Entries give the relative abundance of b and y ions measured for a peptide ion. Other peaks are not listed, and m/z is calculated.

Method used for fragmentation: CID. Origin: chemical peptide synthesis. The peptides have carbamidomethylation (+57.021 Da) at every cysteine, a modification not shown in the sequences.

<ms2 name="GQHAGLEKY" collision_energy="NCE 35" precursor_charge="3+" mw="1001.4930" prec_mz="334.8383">
<MZ>182.081 197.595 226.106 276.655 282.648 310.176 323.146 409.214 411.217 439.219 451.205 473.243 552.303</MZ>
<I>100 50 50 200 200 100 1000 450 100 550 250 50 100</I>
<label>"y1" "b4²⁺" "b5²⁺" "y4²⁺" "b6²⁺" "y2" "b3" "y7²⁺" "b8²⁺" "y3" "b5" "y8²⁺" "y4"</label>
</ms2>

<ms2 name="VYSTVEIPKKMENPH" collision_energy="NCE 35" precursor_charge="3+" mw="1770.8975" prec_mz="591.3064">
<MZ>263.139 490.753 547.295 573.332 611.816 661.350 711.874 755.350 836.922</MZ>
<I>60 20 40 20 60 60 90 1000 110</I>
<label>"b2" "y8²⁺" "y9²⁺" "b10²⁺" "y10²⁺" "y11²⁺" "y12²⁺" "y6" "y14²⁺"</label>
</ms2>

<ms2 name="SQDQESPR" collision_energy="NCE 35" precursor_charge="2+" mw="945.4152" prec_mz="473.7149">
<MZ>175.119 216.098 244.627 272.172 331.125 359.204 366.170 430.199 459.183 488.246 588.226 616.305 675.258 731.332 772.311</MZ>
<I>30 350 10 260 110 350 20 40 100 190 150 190 90 1000 10</I>
<label>"y1" "b2" "y4²⁺" "y2" "b3" "y3" "y6²⁺" "y7²⁺" "b4" "y4" "b5" "y5" "b6" "y6" "b7"</label>
</ms2>

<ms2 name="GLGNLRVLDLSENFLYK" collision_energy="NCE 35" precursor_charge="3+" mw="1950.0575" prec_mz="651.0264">
<MZ>310.176 342.177 355.719 407.211 412.261 423.260 450.727 455.261 469.775 507.269 526.317 564.782 570.329 611.362 621.324 634.354 684.372 691.375 710.431 748.909 764.910 805.451 813.414 821.452 823.515 862.473 890.983 900.446 902.983 938.542 1013.530 1051.626 1128.557</MZ>
<I>130 20 10 20 170 50 90 40 180 70 430 20 280 60 60 150 160 50 70 60 110 90 330 120 80 130 1000 490 130 160 90 50 160</I>
<label>"y2" "b4" "b7²⁺" "y6²⁺" "b8²⁺" "y3" "y7²⁺" "b5" "b9²⁺" "y8²⁺" "b10²⁺" "y9²⁺" "y4" "b6" "y10²⁺" "b12²⁺" "y5" "b13²⁺" "b7" "y12²⁺" "b14²⁺" "y13²⁺" "y6" "b15²⁺" "b8" "y14²⁺" "y15²⁺" "y7" "b16²⁺" "b9" "y8" "b10" "y9"</label>
</ms2>

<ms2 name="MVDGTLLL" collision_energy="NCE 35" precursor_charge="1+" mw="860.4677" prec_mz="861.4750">
<MZ>346.143 358.270 403.165 459.318 504.212 516.339 617.296 631.366 730.435</MZ>
<I>20 20 20 51 61 71 455 293 1000</I>
<label>"b3" "y3" "b4" "y4" "b5" "y5" "b6" "y6" "y7"</label>
</ms2>

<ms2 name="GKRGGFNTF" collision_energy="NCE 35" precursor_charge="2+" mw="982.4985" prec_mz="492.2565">
<MZ>166.086 186.124 267.134 342.225 359.193 409.717 456.268 463.746 603.336 717.379 798.389 818.427</MZ>
<I>143 29 200 86 86 1000 57 29 171 400 86 86</I>
<label>"y1" "b2" "y2" "b3" "b7²⁺" "b8²⁺" "b5" "y8²⁺" "b6" "b7" "y7" "b8"</label>
</ms2>

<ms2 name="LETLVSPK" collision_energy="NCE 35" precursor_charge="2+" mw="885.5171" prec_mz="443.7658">
<MZ>215.637 243.134 244.166 272.179 322.703 331.198 344.182 387.224 430.266 457.266 543.350 556.334 643.366 644.398 773.440</MZ>
<I>110 490 80 10 10 360 80 90 150 30 110 80 20 1000 60</I>
<label>"y4²⁺" "b2" "y2" "y5²⁺" "y6²⁺" "y3" "b3" "y7²⁺" "y4" "b4" "y5" "b5" "b6" "y6" "y7"</label>
</ms2>

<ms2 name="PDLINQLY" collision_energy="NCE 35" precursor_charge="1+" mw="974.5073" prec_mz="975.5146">
<MZ>326.171 423.224 439.255 537.267 553.298 650.351 681.357 794.441</MZ>
<I>110 90 80 80 240 30 710 1000</I>
<label>"b3" "y3" "b4" "y4" "b5" "y5" "b6" "b7"</label>
</ms2>

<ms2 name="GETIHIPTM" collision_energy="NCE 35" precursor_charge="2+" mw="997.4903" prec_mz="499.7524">
<MZ>150.058 187.071 251.106 269.635 288.119 348.159 356.197 374.703 401.203 406.720 425.227 461.243 471.242 538.262 598.302 651.346 711.386 748.399 812.433 849.446</MZ>
<I>200 140 180 10 70 680 10 20 60 250 180 270 120 220 200 730 130 210 430 1000</I>
<label>"y1" "b2" "y2" "b5²⁺" "b3" "y3" "y6²⁺" "b7²⁺" "b4" "y7²⁺" "b8²⁺" "y4" "y8²⁺" "b5" "y5" "b6" "y6" "b7" "y7" "b8"</label>
</ms2>

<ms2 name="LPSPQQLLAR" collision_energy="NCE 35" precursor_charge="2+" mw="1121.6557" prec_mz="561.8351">
<MZ>175.119 211.144 246.156 298.176 359.240 364.724 413.251 456.767 472.324 505.293 523.287 600.383 651.346 728.441 764.430 825.494 877.514 912.526 948.551 1009.579</MZ>
<I>20 60 50 90 70 20 500 410 70 1000 20 180 20 60 30 500 20 390 20 40</I>
<label>"y1" "b2" "y2" "b3" "y3" "y6²⁺" "y7²⁺" "y8²⁺" "y4" "y9²⁺" "b5" "y5" "b6" "y6" "b7" "y7" "b8" "y8" "b9" "y9"</label>
</ms2>

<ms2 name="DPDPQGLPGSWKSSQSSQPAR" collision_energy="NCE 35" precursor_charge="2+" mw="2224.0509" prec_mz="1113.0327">
<MZ>723.331 751.871 836.924 860.422 947.454 949.479 1006.993 1055.519 1075.549 1261.628 1502.735 1672.840</MZ>
<I>40 30 10 20 50 1000 140 870 10 20 300 10</I>
<label>"b7" "y14²⁺" "y16²⁺" "y8" "y9" "y18²⁺" "y19²⁺" "y20²⁺" "y10" "y11" "y14" "y16"</label>
</ms2>

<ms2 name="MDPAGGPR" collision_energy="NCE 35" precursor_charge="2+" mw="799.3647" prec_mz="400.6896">
<MZ>247.075 277.656 329.193 335.169 344.127 386.215 415.165 457.252 472.186 554.305 669.331</MZ>
<I>250 1000 20 20 20 60 20 20 10 490 50</I>
<label>"b2" "y6²⁺" "y3" "y7²⁺" "b3" "y4" "b4" "y5" "b5" "y6" "y7"</label>
</ms2>

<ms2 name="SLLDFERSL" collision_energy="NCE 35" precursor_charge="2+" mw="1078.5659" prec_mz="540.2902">
<MZ>201.123 219.134 314.207 375.235 429.234 431.227 440.232 474.743 496.774 504.278 576.303 651.346 705.345 766.373 861.446 879.457 948.479</MZ>
<I>460 90 200 210 240 100 590 210 30 360 130 490 100 890 250 1000 120</I>
<label>"b2" "y2" "b3" "y3" "b4" "b7²⁺" "y7²⁺" "b8²⁺" "y8²⁺" "y4" "b5" "y5" "b6" "y6" "b7" "y7" "b8"</label>
</ms2>

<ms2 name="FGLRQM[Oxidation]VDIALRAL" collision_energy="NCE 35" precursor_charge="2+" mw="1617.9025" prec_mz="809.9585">
<MZ>359.240 472.324 474.282 482.239 538.781 543.361 574.300 602.341 651.372 656.445 707.914 708.893 736.424 744.411 749.376 771.472 848.445 870.541 963.472 1017.576 1076.556 1145.635 1147.593 1260.677</MZ>
<I>10 20 50 10 20 70 50 20 40 1000 60 150 40 220 40 60 30 30 560 20 40 40 30 30</I>
<label>"y3" "y4" "b4" "b8²⁺" "b9²⁺" "y5" "b10²⁺" "b5" "y11²⁺" "y6" "y12²⁺" "b12²⁺" "y13²⁺" "b13²⁺" "b6" "y7" "b7" "y8" "b8" "y9" "b9" "y10" "b10" "b11"</label>
</ms2>